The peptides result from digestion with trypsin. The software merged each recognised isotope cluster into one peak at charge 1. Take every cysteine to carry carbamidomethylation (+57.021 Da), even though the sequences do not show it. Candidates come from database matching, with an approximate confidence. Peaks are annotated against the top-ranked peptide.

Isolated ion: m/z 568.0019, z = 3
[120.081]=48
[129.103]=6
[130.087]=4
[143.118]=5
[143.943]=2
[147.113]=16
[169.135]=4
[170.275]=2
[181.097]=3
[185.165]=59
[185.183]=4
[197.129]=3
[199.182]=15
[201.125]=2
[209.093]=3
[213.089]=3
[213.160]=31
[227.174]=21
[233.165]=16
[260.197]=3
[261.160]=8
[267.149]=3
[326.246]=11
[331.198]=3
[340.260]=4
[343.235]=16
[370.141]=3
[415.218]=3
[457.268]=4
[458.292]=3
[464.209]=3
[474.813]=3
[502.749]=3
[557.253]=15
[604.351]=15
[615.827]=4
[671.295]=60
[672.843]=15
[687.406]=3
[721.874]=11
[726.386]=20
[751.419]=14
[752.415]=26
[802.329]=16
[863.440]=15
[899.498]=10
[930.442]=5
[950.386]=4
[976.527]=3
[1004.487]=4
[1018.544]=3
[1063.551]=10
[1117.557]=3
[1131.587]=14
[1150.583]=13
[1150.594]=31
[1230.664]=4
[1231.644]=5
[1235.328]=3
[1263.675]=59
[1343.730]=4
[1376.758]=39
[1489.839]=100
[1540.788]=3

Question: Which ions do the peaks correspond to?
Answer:
mz,ion
147.113,y1
260.197,y2
726.386,y6
863.440,y7
976.527,y8
1063.551,y9
1150.583,y10
1263.675,y11
1376.758,y12
1489.839,y13
213.160,b2
326.246,b3
1343.730,b12
129.103,y1-H2O
130.087,y1-NH3
457.268,y4-NH3
185.165,a2
199.182,internal-IL-CO
201.125,internal-LS
227.174,internal-IL
340.260,internal-ILL

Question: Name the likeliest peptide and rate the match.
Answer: VILLLSSLHHDDVLK
Confidence in the match: very high

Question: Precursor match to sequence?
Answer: Calc. m/z 568.0014, error +0.8 ppm.

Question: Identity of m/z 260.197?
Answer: You are looking at y2 at m/z 260.197, which corresponds to the last 2 residues (LK), charge 1+.